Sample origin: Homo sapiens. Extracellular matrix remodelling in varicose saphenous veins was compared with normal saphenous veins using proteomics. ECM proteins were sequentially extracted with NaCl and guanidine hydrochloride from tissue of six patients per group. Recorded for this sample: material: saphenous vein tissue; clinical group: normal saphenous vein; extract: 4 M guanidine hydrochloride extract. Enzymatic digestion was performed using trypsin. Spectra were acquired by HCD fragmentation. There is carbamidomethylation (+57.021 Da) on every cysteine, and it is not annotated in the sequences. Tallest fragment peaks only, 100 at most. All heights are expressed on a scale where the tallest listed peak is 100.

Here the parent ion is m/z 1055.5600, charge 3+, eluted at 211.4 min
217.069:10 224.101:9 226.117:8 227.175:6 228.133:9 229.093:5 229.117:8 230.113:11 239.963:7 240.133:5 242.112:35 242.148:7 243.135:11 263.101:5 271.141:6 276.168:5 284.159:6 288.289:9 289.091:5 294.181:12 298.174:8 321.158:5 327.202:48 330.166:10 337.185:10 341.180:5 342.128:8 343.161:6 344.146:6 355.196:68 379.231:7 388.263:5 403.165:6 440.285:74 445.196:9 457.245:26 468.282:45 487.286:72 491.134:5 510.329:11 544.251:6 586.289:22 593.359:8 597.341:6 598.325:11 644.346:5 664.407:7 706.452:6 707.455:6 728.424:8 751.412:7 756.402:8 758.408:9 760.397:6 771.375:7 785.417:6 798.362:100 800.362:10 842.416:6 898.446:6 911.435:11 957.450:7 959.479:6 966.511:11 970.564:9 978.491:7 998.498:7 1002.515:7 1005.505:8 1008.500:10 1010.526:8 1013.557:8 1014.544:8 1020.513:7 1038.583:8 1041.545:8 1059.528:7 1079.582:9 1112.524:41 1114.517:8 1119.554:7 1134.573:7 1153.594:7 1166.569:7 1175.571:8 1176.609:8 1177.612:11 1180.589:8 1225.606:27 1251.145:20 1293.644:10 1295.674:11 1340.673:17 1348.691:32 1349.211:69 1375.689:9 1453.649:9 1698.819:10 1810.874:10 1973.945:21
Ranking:
#1 LPSGLPVSLLTLYLDN(+0.98)NKISNIPDEYFK | low, 50%
#2 LPSGLPVSLLTLYLDNN(+0.98)KISNIPDEYFK | low, 40%
Species: Homo sapiens
Peaks accounted for for the first candidate:
* 224.101 = internal PSG-H2O
* 242.112 = internal PSG
* 276.168 = y2-H2O+
* 284.159 = internal PVS
* 294.181 = y2+
* 298.174 = b3+
* 327.202 = a4+
* 337.185 = b4-H2O+
* 342.128 = internal PDE
* 344.146 = internal LDN(+0.98)
* 355.196 = b4+
* 440.285 = a5+
* 457.245 = y3+
* 468.282 = b5+
* 510.329 = internal PVSLL
* 586.289 = y4+
* 664.407 = b7+
* 798.362 = y6+
* 911.435 = y7+
* 1112.524 = y9+
* 1225.606 = y10+
* 1251.145 = y21++
* 1340.673 = y23-NH3++
* 1349.211 = y23++
* 1810.874 = y15+
* 1973.945 = y16+